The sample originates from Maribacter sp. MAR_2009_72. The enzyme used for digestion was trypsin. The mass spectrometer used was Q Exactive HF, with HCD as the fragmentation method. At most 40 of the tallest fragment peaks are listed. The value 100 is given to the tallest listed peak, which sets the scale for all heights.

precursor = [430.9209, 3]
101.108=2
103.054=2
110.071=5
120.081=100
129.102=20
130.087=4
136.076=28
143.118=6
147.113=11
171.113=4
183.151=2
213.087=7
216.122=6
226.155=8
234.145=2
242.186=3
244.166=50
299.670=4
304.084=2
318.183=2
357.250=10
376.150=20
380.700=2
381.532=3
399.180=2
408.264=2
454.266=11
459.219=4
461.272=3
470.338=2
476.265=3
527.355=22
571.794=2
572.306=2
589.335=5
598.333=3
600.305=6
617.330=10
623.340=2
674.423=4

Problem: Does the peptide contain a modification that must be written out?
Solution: Negative.

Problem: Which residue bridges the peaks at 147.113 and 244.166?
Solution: They sit 97.053 apart, and that matches proline (P) (residue mass 97.053).

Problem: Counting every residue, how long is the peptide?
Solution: Residue count: 11.

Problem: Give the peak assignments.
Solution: a1+ at 101.108, imm. F at 120.081, y1-H2O+ at 129.102, y1-NH3+ at 130.087, imm. Y at 136.076, internal-GI-CO at 143.118, y1+ at 147.113, internal-GI at 171.113, internal-PD at 213.087, y2-H2O+ at 226.155, b2+ at 242.186, y2+ at 244.166, internal-FGI at 318.183, y3+ at 357.250, internal-PDY at 376.150, b4+ at 454.266, y4+ at 470.338, y5+ at 527.355, a5+ at 589.335, b5-NH3+ at 600.305, b5+ at 617.330, y6+ at 674.423

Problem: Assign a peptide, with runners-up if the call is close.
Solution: KLPDYFGILPK
How sure: very high, 99%

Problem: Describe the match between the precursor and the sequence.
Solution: Calculated m/z 430.9201 implies an error of +1.9 ppm.

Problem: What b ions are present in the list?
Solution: b2, b4 and b5.

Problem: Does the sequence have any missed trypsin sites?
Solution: Yes; the enzyme missed 1, after K1.